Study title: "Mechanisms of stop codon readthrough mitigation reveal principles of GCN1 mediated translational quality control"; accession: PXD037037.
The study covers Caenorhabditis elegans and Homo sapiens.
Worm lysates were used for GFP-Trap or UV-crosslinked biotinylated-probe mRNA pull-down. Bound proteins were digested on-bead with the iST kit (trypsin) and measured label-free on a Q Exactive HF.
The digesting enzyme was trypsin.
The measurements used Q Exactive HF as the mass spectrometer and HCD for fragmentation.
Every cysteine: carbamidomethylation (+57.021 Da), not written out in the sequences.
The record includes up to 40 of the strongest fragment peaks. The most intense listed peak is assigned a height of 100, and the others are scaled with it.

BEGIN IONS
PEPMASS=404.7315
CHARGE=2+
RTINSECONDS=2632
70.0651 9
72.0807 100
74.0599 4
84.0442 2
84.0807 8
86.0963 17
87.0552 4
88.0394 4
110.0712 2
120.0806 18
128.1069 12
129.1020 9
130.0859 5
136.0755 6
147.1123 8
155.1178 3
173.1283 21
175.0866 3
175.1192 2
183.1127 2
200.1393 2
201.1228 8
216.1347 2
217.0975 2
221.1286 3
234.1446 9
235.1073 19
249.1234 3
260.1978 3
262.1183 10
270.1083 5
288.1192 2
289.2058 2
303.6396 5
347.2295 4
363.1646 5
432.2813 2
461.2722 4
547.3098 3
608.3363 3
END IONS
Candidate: VTFNLSK
How sure: 99%
Runners-up: none
PTMs: none
Precursor error: -0.7 ppm
Explained intensity: 74%
Backbone bonds with an ion: 5 of 6
Protein's organism: Homo sapiens
Precursor neutral mass: 807.448 Da
Identified fragments:
147.1123 → y_1
234.1446 → y_2
347.2295 → y_3
461.2722 → y_4
608.3363 → y_5
201.1228 → b_2
129.1020 → y_1-H2O
130.0859 → y_1-NH3
216.1347 → y_2-H2O
183.1127 → b_2-H2O
173.1283 → a_2
221.1286 → int. TF-CO
249.1234 → int. TF
262.1183 → int. FN
363.1646 → int. TFN
72.0807 → imm. V
74.0599 → imm. T
84.0807 → imm. K-NH3
86.0963 → imm. L/I
87.0552 → imm. N
120.0806 → imm. F